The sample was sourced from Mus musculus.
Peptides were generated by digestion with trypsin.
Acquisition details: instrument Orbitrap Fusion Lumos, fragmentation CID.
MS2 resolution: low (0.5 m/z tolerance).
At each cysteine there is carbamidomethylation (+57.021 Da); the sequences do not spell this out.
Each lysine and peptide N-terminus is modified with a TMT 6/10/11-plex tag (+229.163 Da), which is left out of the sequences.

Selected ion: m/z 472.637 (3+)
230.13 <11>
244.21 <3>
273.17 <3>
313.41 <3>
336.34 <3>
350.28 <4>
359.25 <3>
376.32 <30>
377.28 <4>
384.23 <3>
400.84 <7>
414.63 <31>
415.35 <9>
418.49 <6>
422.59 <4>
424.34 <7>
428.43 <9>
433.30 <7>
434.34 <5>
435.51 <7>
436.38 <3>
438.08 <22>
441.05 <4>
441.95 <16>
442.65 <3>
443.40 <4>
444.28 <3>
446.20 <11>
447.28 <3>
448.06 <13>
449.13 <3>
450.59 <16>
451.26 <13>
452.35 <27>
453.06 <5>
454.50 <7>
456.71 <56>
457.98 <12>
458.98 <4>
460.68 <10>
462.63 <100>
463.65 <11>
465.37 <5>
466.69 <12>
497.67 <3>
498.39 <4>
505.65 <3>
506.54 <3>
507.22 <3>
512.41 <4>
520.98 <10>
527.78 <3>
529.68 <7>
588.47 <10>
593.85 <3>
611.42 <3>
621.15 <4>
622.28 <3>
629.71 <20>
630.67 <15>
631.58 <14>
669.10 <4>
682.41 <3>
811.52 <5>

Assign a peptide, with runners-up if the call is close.
RELAELVK (probable, 85%) / something else (outside chance, 15%)

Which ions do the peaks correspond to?
462.63: b6-H2O^2+ or b6-NH3^2+
414.63: b5^2+
376.32: y1
451.26: y6^2+
466.69: precursor-H2O^3+
588.47: y3
520.98: b7^2+
377.28: y1 iso1

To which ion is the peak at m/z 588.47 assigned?
The peak at m/z 588.47 comes from y3, that is, the last 3 residues (LVK), charge 1+.

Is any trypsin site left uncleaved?
Cleavage did not occur after R1; the total is 1.